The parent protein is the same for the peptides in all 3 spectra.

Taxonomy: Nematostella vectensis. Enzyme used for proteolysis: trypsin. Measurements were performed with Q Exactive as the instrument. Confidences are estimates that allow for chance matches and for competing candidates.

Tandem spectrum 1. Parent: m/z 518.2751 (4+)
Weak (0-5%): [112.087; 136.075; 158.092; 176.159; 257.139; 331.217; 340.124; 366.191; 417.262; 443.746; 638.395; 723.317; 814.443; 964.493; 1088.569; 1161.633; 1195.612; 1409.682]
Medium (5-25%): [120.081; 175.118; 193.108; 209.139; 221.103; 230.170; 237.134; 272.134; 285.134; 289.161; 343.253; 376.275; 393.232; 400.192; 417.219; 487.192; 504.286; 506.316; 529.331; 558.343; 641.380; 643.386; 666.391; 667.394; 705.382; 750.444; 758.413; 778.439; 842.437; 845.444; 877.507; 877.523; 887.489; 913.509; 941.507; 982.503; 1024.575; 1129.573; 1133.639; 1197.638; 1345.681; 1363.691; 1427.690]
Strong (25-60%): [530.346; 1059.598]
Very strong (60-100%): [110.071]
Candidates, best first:
1) (tmt)-TNIM(ox)HVFHSDILQNR, 0.99
Marked peaks:
imm. H	110.071
imm. R-NH3	112.087
imm. F	120.081
y1-NH3	158.092
y1	175.118
internal HV-CO	209.139
tag ion	230.170
internal HV	237.134
y4-NH3²⁺	257.139
y2-NH3	272.134
internal FH	285.134
y2	289.161
b1	331.217
internal HSD	340.124
y3-NH3	400.192
y3	417.219
a2	417.262
internal FHSD	487.192
a3	530.346
b3	558.343
b4-CH4SO	641.380
y5	643.386
b4	705.382
y6	758.413
b5-CH4SO	778.439
a5	814.443
b5	842.437
y7	845.444
b6-CH4SO	877.507
a6	913.509
b6	941.507
y8-H2O	964.493
y8	982.503
b7-CH4SO	1024.575
b7	1088.569
y9	1129.573
b8-CH4SO	1161.633
b10-CH4SO	1363.691
b10-H2O	1409.682
b10	1427.690

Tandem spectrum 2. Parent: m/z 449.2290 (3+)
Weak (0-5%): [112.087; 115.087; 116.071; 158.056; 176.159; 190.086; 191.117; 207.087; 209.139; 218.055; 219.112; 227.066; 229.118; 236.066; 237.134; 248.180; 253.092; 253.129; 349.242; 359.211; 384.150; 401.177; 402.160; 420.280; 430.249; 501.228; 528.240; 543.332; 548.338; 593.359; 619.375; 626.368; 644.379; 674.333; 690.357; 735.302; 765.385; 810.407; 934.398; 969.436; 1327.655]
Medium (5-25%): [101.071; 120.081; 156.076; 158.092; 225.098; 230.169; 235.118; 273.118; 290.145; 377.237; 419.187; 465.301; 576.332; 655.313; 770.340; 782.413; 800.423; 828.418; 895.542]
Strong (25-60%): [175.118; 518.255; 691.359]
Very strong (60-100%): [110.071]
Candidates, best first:
1) (tmt)-FAQDHVEDR, 0.99
Marked peaks:
imm. Q	101.071
imm. H	110.071
imm. R-NH3	112.087
imm. F	120.081
y1-NH3	158.092
y1	175.118
internal HV-CO	209.139
internal DH-CO	225.098
internal VE	229.118
tag ion	230.169
internal HV	237.134
internal DH	253.092
y2-NH3	273.118
y2	290.145
a1	349.242
b1	377.237
y3-H2O	401.177
y3-NH3	402.160
y3	419.187
a2	420.280
y4-NH3	501.228
y4	518.255
a3	548.338
b3	576.332
y5	655.313
b4-NH3	674.333
b4	691.359
y6	770.340
a5	800.423
b5-H2O	810.407
b5	828.418
y8	969.436

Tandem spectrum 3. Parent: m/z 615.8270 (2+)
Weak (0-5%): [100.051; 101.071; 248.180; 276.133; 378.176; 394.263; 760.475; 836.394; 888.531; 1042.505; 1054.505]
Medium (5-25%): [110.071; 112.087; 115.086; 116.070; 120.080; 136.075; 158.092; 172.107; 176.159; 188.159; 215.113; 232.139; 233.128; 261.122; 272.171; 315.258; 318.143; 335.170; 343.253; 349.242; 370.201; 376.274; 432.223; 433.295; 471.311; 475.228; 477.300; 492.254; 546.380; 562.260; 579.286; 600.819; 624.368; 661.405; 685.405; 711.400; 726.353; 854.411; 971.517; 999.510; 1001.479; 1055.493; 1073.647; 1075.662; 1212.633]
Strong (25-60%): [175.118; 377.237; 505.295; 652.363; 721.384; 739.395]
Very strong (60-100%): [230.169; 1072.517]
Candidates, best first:
1) (tmt)-FQFSPYGR, 0.99
Marked peaks:
imm. Q	101.071
imm. R-NH3	112.087
imm. F	120.080
imm. Y	136.075
y1-NH3	158.092
y1	175.118
y2-NH3	215.113
tag ion	230.169
y2	232.139
internal PY-CO	233.128
internal PY	261.122
internal QF	276.133
internal PYG	318.143
a1	349.242
b1	377.237
y3-NH3	378.176
y4-NH3	475.228
a2	477.300
y4	492.254
b2	505.295
y5-NH3	562.260
y5	579.286
a3	624.368
b3	652.363
a4	711.400
b4-H2O	721.384
y6	726.353
b4	739.395
y7-H2O	836.394
y7	854.411
a6	971.517
b6	999.510

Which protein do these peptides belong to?
G domain-containing protein (NEMVEDRAFT_v1g198845, A7RLH3).

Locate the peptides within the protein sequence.
FQFSPYGR (122-129), TNIMHVFHSDILQNR (200-214), FAQDHVEDR (260-268).

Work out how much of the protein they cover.
32 of 323 residues; coverage 10%.